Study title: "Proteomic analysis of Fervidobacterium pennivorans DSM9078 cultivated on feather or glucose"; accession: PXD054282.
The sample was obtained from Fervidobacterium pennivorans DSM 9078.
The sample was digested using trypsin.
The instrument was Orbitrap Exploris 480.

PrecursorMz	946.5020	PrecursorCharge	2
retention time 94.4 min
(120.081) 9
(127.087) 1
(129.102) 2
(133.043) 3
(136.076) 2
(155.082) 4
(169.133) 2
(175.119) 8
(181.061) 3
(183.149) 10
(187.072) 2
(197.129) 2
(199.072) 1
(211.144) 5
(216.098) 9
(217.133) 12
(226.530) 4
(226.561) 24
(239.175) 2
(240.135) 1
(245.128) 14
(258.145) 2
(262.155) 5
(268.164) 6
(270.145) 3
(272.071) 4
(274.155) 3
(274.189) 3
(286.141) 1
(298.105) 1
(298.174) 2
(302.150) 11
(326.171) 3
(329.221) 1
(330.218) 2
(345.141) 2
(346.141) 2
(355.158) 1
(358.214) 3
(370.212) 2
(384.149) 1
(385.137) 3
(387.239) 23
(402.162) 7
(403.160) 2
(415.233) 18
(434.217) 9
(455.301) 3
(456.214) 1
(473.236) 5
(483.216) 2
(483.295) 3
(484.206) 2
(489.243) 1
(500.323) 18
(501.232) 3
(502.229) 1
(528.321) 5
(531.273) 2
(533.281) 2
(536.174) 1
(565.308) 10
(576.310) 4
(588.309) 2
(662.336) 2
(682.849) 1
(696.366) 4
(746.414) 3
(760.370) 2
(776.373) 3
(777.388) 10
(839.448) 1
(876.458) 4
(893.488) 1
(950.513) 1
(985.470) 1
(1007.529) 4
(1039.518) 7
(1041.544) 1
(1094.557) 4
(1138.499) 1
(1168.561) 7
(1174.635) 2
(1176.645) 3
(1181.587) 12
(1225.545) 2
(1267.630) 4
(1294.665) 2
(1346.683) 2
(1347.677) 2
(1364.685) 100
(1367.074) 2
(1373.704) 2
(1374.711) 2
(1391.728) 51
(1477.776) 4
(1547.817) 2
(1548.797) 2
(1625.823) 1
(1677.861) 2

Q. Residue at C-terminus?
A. Residue: arginine (R).

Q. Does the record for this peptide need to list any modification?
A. None.

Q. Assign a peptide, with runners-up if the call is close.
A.
- LGPFIPVEYVPDQYVR (prob. 99%)

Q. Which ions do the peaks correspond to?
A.
120.081  F immonium
136.076  Y immonium
175.119  y1
268.164  b3
274.189  y2
302.150  internal GPF
326.171  internal PVE
358.214  internal PFI
387.239  a4
415.233  b4
500.323  a5
528.321  b5
565.308  y4
682.849  y11²⁺
777.388  y6
876.458  y7
1039.518  y8
1168.561  y9
1267.630  y10
1346.683  y11-H2O
1347.677  y11-H2O iso1
1364.685  y11
1477.776  y12

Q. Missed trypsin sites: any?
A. Zero missed sites.

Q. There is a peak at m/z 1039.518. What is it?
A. m/z 1039.518, ion y8, the last 8 residues (YVPDQYVR), charge 1+.